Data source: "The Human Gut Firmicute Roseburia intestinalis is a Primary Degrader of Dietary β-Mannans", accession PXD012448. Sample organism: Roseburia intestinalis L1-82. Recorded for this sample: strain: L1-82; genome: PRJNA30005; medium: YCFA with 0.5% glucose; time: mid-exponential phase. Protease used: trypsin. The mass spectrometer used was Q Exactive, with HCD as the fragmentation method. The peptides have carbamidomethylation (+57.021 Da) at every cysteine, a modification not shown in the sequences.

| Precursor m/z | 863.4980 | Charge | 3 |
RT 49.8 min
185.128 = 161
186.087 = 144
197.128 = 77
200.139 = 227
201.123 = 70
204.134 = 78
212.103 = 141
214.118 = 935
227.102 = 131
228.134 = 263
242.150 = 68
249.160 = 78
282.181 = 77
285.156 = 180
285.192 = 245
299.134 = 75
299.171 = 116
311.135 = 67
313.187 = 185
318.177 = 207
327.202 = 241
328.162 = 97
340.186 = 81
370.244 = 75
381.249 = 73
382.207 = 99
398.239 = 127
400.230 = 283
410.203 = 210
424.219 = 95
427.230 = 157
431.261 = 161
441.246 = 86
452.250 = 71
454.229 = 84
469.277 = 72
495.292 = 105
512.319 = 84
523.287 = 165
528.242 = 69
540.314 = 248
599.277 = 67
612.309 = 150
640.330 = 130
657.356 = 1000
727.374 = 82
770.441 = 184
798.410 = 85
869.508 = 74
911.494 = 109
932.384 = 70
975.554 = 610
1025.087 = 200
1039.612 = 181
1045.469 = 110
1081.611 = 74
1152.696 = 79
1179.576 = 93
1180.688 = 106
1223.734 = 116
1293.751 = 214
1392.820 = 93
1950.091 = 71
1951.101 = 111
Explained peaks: 185.128 [internal-AI], 197.128 [internal-VP], 200.139 [internal-AK], 204.134 [y2], 212.103 [internal-PN], 214.118 [b3], 227.102 [internal-PE], 228.134 [internal-NI], 242.150 [internal-AAV], 285.156 [internal-AVN], 285.192 [a4], 299.134 [internal-PNS], 313.187 [b4], 318.177 [y3], 327.202 [internal-VNI], 340.186 [internal-IPE], 370.244 [internal-KAIG], 398.239 [internal-AVNI], 410.203 [b5-NH3], 427.230 [b5], 431.261 [y4], 454.229 [internal-PELN], 512.319 [a6], 523.287 [b6-NH3], 528.242 [internal-PNSTGA], 540.314 [b6], 640.330 [y6-NH3], 657.356 [y6], 770.441 [y7], 869.508 [y8], 975.554 [y20 2+], 1025.087 [y21 2+], 1039.612 [y10], 1152.696 [y11], 1223.734 [y12], 1950.091 [y20], 1951.101 [y20 isotope]
Putative peptide: AAAVNIVPNSTGAAKAIGLVIPELNGK
Estimated confidence: 99%
Not ruled out: none
Intensity explained: 73% | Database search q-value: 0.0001 | From protein: Glyceraldehyde-3-phosphate dehydrogenase (gap, C7GDN3) | Organism: Roseburia intestinalis | Measured neutral mass: 2587.472 Da | Order taken from the database: P8-K15, G18-L19, P22-E23, G26-K27